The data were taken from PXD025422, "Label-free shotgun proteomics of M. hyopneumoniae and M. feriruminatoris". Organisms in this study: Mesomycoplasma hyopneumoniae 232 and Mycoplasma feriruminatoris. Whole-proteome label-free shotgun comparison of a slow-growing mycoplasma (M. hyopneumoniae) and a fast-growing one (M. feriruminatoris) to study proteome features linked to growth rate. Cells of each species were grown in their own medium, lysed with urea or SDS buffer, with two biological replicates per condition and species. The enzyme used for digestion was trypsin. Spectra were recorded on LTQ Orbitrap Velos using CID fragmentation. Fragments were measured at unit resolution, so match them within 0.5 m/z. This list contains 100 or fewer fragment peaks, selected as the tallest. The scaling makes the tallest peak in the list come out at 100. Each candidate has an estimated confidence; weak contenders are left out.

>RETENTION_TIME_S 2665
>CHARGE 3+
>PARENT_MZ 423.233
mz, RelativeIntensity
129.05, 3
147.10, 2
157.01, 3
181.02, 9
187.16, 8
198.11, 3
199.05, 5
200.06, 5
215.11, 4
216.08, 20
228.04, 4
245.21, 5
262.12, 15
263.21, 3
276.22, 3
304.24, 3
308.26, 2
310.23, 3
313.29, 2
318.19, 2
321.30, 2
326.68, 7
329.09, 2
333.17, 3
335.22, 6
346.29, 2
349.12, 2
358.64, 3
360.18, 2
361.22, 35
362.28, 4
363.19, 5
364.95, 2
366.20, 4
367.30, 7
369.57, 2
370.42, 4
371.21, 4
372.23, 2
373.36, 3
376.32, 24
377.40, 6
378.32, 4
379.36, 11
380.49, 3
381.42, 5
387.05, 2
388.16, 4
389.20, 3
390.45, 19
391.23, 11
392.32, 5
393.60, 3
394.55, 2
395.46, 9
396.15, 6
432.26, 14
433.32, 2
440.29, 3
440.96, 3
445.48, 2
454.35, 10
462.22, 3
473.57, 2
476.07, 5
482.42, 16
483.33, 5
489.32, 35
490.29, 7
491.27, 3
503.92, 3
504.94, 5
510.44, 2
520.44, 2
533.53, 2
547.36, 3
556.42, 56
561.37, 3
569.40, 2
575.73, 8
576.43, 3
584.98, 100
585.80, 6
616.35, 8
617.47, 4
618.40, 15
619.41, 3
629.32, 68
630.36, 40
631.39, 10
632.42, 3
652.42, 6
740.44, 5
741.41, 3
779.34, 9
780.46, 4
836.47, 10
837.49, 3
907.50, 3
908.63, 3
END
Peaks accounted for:
181.02 → y3++
262.12 → y2
304.24 → b3
326.68 → y6++
361.22 → y3
362.28 → y3 13C
390.45 → b7++ or y11+++
432.26 → y4 or b4
454.35 → b9++
489.32 → y5
490.29 → y5 13C
556.42 → y10++
575.73 → y11-H2O++
584.98 → y11++
616.35 → b6
617.47 → b6 13C
652.42 → y6
779.34 → b7
780.46 → b7 13C
836.47 → y8 or b8
907.50 → b9
Putative peptide: VGFKPSYGAVSR
Probability: 99%
Mods: none | Chemical formula: C58H90N16O16 | Intensity explained: 44% | Measured neutral mass: 1266.677 Da | Residues whose order the peaks leave open: K4-S6, G8-A9, S11-R12